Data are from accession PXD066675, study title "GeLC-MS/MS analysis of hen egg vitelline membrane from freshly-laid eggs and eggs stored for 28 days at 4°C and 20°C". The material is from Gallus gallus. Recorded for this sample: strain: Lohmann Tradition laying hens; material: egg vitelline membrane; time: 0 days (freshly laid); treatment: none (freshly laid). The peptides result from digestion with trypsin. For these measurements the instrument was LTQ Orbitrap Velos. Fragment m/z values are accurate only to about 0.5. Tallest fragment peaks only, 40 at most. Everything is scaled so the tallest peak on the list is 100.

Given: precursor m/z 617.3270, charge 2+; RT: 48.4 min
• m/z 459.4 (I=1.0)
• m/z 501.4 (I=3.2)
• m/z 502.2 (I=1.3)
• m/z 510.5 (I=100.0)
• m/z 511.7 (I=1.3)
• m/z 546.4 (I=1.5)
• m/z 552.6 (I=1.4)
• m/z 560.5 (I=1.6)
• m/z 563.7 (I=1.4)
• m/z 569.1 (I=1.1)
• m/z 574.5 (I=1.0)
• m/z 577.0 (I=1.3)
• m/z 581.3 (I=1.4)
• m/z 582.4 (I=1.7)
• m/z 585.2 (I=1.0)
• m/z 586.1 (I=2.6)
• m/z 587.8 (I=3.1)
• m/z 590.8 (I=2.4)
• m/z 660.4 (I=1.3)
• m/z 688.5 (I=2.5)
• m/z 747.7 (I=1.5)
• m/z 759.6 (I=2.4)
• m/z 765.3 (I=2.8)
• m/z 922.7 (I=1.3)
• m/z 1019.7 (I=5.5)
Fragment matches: {"459.4": "y4", "688.5": "y6 +QT", "759.6": "y7 +A", "1019.7": "y9 +PY", "510.5": "y9²⁺", "546.4": "b5", "501.4": "y9-H2O²⁺"}
Top candidate: DVPYAQTLQAK (confidence 99%)
PTMs: none; Formula: C55H88N14O18; Monoisotopic mass: 1232.6401 Da; Precursor error: -0.5 ppm; Share of listed intensity explained: 80%; Bond coverage: 4 of 10; From protein: Apolipoprotein B (APOB, A0A8V0XV56); Residues: 1236-1246; Organism: Gallus gallus; Stretches of unproven order: D1-V2, P3-Y4, Q6-T7, L8-K11